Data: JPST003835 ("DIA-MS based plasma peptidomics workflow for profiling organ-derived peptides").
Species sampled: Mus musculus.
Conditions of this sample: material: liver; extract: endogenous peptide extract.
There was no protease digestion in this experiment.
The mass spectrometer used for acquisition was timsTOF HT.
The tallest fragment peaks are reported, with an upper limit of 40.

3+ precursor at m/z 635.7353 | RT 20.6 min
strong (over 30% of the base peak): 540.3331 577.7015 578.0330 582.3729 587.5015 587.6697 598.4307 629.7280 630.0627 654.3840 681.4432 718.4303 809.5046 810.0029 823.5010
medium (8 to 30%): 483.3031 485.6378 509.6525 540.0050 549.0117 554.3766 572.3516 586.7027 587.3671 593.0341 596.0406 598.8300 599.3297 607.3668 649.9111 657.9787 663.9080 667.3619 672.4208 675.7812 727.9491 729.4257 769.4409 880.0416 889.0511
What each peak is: 598.4307 [y5+], 483.3031 [b5+], 582.3729 [b6+ +V], 681.4432 [b7+ +V], 809.5046 [b9+ +AG], 540.3331 [b12++ +GGR], 654.3840 [b14++ +ID], 718.4303 [b15++ +K], 823.5010 [b17++ +PI], 880.0416 [b18++ +L], 554.3766 [a6+], 629.7280 [parent-H2O+++], 630.0627 [parent-NH3+++]
Rank 1: RAVVGVVAGGGRIDKPILK, probability 99%
Molecular formula: C85H153N27O22; Calculated monoisotopic mass: 1904.1683 Da; Explained intensity: 49%; Bonds covered: 9 of 18; Protein match: Large ribosomal subunit protein uL2 (Rpl8, P62918); Residues the ladder does not order: R1-G5, A8-G9, G10-R12, I13-D14, P16-I17